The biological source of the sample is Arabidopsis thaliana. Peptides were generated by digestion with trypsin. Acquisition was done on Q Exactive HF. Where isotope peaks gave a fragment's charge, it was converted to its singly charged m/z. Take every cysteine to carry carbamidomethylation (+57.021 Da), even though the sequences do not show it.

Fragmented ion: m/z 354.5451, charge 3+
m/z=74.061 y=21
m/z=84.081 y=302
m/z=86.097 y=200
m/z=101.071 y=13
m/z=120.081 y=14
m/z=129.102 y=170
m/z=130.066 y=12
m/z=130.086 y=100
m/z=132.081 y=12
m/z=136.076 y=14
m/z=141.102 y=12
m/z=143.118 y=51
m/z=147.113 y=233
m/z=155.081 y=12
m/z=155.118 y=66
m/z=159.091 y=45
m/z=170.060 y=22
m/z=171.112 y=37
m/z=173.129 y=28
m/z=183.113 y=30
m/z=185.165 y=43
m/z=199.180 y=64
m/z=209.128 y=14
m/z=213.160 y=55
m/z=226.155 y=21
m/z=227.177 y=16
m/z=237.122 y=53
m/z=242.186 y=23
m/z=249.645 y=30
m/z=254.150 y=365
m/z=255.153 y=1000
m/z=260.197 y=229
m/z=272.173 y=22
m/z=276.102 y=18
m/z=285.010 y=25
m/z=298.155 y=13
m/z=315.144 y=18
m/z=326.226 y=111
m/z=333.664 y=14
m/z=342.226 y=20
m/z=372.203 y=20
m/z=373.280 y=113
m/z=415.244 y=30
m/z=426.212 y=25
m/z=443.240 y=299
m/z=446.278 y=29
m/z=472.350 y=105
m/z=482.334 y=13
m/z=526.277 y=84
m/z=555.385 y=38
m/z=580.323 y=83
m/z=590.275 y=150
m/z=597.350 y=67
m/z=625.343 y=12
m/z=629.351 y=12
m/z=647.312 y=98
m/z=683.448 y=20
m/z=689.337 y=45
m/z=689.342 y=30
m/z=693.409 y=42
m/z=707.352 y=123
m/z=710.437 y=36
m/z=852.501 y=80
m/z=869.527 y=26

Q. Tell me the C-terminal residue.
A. K (lysine).

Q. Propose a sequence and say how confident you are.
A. KWGAM[+15.9949]VIIK
Match confidence: very strong, 99%

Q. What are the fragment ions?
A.
- y1, 147.113
- y1²⁺, 74.061
- y2, 260.197
- y3, 373.280
- y4, 472.350
- b3, 372.203
- b4, 443.240
- b5, 590.275
- b6, 689.342
- y1-H2O, 129.102
- y1-NH3, 130.086
- y2-H2O, 242.186
- y5-CH4SO, 555.385
- y7-CH4SO, 683.448
- y8-CH4SO, 869.527
- b2-NH3, 298.155
- b4-NH3, 426.212
- b5-CH4SO, 526.277
- b6-CH4SO, 625.343
- a4, 415.244
- int GAM[+15.9949], 276.102
- int WGA, 315.144
- immonium K-NH3, 84.081
- immonium L/I, 86.097
- immonium W, 159.091

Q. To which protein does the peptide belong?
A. Acetyl-CoA carboxylase 1 (ACC1, Q38970), residues 1134 to 1142; it is shared, with other genes numbering 3.